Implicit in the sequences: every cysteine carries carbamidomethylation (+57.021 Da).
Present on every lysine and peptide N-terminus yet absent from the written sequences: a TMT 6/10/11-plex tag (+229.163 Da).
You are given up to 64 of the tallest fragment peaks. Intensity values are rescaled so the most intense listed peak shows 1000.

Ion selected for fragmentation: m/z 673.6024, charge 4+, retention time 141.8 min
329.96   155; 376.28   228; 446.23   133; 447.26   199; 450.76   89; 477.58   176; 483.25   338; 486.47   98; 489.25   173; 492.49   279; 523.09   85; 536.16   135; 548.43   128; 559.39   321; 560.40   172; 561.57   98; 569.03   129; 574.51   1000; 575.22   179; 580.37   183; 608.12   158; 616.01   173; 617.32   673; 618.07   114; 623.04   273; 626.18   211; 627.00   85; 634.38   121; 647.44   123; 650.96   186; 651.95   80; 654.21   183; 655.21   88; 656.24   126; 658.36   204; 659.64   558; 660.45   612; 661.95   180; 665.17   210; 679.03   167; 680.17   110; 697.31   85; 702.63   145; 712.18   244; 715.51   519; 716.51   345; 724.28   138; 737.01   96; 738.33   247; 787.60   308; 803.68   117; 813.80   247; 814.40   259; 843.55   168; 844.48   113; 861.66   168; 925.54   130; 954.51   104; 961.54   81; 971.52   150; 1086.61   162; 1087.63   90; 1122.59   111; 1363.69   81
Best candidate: TRPEFYLNSHMDQQGVISAIR (99%)
Mods: only the fixed ones
Formula: C115[13C]4H188N33[15N]O35S
Monoisotopic mass: 2690.3802 Da
Mass error: +0.1 ppm
Explained intensity: 42%
Bond coverage: 10 of 20
Organism: Mus musculus
Observed mass: 2690.380 Da
Order not fixed by the main ion series: T1-L7, S9-H10, S18-R21
Matched peaks:
329.96   155 = y6 2+; 376.28   228 = unassigned; 446.23   133 = y4; 447.26   199 = unassigned; 450.76   89 = unassigned; 477.58   176 = unassigned; 483.25   338 = unassigned; 486.47   98 = y9 2+ or b10-H2O 3+; 489.25   173 = unassigned; 492.49   279 = b10 3+; 523.09   85 = unassigned; 536.16   135 = unassigned; 548.43   128 = unassigned; 559.39   321 = y5; 560.40   172 = unassigned; 561.57   98 = unassigned; 569.03   129 = b7 2+; 574.51   1000 = b12 3+; 575.22   179 = unassigned; 580.37   183 = unassigned; 608.12   158 = unassigned; 616.01   173 = unassigned; 617.32   673 = b13 3+; 618.07   114 = unassigned; 623.04   273 = unassigned; 626.18   211 = b8 2+; 627.00   85 = unassigned; 634.38   121 = unassigned; 647.44   123 = unassigned; 650.96   186 = unassigned; 651.95   80 = unassigned; 654.21   183 = unassigned; 655.21   88 = unassigned; 656.24   126 = unassigned; 658.36   204 = y6; 659.64   558 = b14 3+; 660.45   612 = unassigned; 661.95   180 = unassigned; 665.17   210 = unassigned; 679.03   167 = unassigned; 680.17   110 = unassigned; 697.31   85 = unassigned; 702.63   145 = unassigned; 712.18   244 = unassigned; 715.51   519 = y7; 716.51   345 = unassigned; 724.28   138 = unassigned; 737.01   96 = unassigned; 738.33   247 = b10 2+; 787.60   308 = unassigned; 803.68   117 = b11 2+; 813.80   247 = unassigned; 814.40   259 = unassigned; 843.55   168 = y8; 844.48   113 = y8 M+1; 861.66   168 = unassigned; 925.54   130 = unassigned; 954.51   104 = y9-NH3; 961.54   81 = unassigned; 971.52   150 = y9; 1086.61   162 = y10; 1087.63   90 = y10 M+1; 1122.59   111 = unassigned; 1363.69   81 = unassigned

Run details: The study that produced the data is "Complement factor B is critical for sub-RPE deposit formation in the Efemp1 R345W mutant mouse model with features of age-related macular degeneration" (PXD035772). Species sampled: Mus musculus. Proteolysis was carried out with trypsin. Spectra were acquired by CID fragmentation; the instrument was Orbitrap Fusion Lumos. The fragment scans are low resolution (about ±0.5 m/z).